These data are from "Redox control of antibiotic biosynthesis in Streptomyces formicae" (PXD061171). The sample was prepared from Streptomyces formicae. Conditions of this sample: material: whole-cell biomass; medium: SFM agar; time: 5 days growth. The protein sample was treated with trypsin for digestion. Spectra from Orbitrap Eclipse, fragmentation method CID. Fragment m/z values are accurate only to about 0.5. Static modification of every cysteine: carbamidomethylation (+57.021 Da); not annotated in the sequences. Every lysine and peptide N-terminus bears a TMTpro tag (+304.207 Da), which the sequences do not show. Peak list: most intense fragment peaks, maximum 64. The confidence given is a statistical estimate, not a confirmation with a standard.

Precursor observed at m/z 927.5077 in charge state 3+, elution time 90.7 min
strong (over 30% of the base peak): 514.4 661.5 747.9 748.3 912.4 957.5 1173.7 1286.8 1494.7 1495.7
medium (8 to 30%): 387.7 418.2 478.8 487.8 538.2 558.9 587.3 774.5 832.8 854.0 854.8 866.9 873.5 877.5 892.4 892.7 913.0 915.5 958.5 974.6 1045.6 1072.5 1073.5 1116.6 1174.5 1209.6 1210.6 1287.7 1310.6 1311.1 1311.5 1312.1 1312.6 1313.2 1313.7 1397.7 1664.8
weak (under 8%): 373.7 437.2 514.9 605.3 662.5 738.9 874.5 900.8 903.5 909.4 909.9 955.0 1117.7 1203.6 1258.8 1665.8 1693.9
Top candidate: IQDIVTAAGLPSTHDPVSAVESLR (prob. 99%)
Monoisotopic mass: 2779.5041 Da; Error: -1.0 ppm; Explained intensity: 71%; Bond coverage: 15 of 23; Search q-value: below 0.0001; Protein's organism: Streptomyces formicae; Precursor neutral mass: 2779.501 Da
Peak labels: [(957.5, "y9"), (1072.5, "y10"), (1209.6, "y11"), (605.3, "y11^2"), (1310.6, "y12"), (1397.7, "y13"), (1494.7, "y14"), (747.9, "y14^2"), (1664.8, "y16"), (832.8, "y16^2"), (418.2, "b1"), (661.5, "b3"), (774.5, "b4"), (387.7, "b4^2"), (873.5, "b5"), (974.6, "b6"), (487.8, "b6^2"), (1045.6, "b7"), (1116.6, "b8"), (558.9, "b8^2"), (1173.7, "b9"), (587.3, "b9^2"), (1286.8, "b10"), (912.4, "b15^2"), (1203.6, "b21^2"), (738.9, "y14-H2O^2"), (903.5, "b15-H2O^2"), (1258.8, "a10"), (662.5, "b3+i"), (874.5, "b5+i"), (958.5, "y9+i"), (1073.5, "y10+i"), (1117.7, "b8+i"), (1174.5, "b9+i"), (1210.6, "y11+i"), (1287.7, "b10+i"), (1495.7, "y14+i"), (1665.8, "y16+i")]